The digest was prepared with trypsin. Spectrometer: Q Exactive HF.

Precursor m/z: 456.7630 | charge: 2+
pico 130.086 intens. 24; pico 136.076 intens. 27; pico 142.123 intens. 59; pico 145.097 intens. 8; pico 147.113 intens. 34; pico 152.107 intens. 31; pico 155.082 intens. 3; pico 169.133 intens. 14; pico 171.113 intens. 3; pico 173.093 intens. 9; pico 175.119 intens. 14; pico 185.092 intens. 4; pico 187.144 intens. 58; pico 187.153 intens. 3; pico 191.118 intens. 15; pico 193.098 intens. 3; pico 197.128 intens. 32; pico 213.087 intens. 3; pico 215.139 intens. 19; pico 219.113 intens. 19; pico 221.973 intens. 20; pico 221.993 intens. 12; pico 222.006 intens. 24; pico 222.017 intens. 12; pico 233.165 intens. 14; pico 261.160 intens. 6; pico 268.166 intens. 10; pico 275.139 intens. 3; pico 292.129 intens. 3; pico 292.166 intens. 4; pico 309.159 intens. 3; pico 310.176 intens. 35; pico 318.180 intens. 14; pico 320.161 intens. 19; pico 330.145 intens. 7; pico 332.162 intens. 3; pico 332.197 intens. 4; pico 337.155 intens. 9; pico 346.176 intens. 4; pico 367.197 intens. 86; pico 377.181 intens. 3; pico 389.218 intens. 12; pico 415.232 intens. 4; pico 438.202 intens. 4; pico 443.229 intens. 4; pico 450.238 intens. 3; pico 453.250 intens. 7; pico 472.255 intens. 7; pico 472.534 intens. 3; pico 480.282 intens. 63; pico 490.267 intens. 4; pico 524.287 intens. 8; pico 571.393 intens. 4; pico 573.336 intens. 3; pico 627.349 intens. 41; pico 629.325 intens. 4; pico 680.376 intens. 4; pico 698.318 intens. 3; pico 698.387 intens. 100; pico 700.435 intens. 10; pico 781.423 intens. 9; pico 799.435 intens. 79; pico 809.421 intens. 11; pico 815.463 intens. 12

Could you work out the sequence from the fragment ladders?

The neutral mass is 911.511 Da for the 2+ precursor at m/z 456.7630.

Stepping through the y ions from the C-terminus, beginning from water plus a proton (19.018):
y1 147.113: +128.095 = K
y2 310.176: +163.063 = Y
y3 367.197: +57.021 = G
y4 480.282: +113.085 = L/I
y5 627.349: +147.067 = F
y6 698.387: +71.038 = A
y7 799.435: +101.048 = T
The whole peptide (MH+) lies 113.08 above the last y ion, matching L/I

LTAFLGYK is the matched peptide, and its calculated mass is 911.512 Da. These steps cannot tell L from I.

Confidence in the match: confident
What each peak is:
147.113 → y(1)
310.176 → y(2)
367.197 → y(3)
480.282 → y(4)
627.349 → y(5)
698.387 → y(6)
799.435 → y(7)
215.139 → b(2)
130.086 → y(1)-NH3
292.166 → y(2)-H2O
781.423 → y(7)-H2O
197.128 → b(2)-H2O
268.166 → b(3)-H2O
415.232 → b(4)-H2O
187.144 → a(2)
145.097 → int(TA-CO)
155.082 → int(TA-H2O)
171.113 → int(LG)
173.093 → int(TA)
191.118 → int(AF-CO)
219.113 → int(AF)
233.165 → int(FL-CO)
261.160 → int(FL)
318.180 → int(FLG)
320.161 → int(TAF)
332.197 → int(AFL)
389.218 → int(AFLG)
136.076 → imm Y